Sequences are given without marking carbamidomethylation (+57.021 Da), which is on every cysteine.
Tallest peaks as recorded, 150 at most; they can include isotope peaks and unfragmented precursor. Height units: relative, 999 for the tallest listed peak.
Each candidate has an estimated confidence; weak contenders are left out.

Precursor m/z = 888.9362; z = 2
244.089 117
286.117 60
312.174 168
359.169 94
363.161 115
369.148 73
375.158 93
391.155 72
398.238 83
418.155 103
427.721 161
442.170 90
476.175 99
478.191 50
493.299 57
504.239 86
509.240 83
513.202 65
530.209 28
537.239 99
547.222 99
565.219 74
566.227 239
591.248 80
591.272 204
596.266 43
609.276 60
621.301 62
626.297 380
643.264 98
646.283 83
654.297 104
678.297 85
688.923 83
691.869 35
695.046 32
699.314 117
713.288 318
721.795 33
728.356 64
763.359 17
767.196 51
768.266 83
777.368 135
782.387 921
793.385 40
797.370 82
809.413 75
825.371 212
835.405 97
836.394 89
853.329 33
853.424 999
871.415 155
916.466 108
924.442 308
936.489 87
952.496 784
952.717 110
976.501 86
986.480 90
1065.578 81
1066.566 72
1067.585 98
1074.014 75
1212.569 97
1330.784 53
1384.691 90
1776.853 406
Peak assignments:
853.424  y8
782.387  y7
952.496  y9
1776.853  parent
626.297  y5
924.442  b9
825.371  b8
312.174  y2
835.405  y8-H2O
1384.691  y13
836.394  y8-NH3
1065.578  y10
565.219  b6
609.276  y5-NH3
Possible sequences: {"FSSAGDFLVAGVGQEHR": "very high, 99%"}
Elemental formula: C78H117N23O25
Calculated monoisotopic mass: 1775.8591 Da
Neutral mass: 1775.858 Da

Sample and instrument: Sample origin: Mus musculus. The sample: material: sperm from caudal epididymis; time: 8 weeks old; multiplexed genotypes: Tmem232 knockout and wild type. Digestion: trypsin. The spectra were recorded on timsTOF Pro. Fragments with a clear isotope pattern were recalculated as singly charged ions.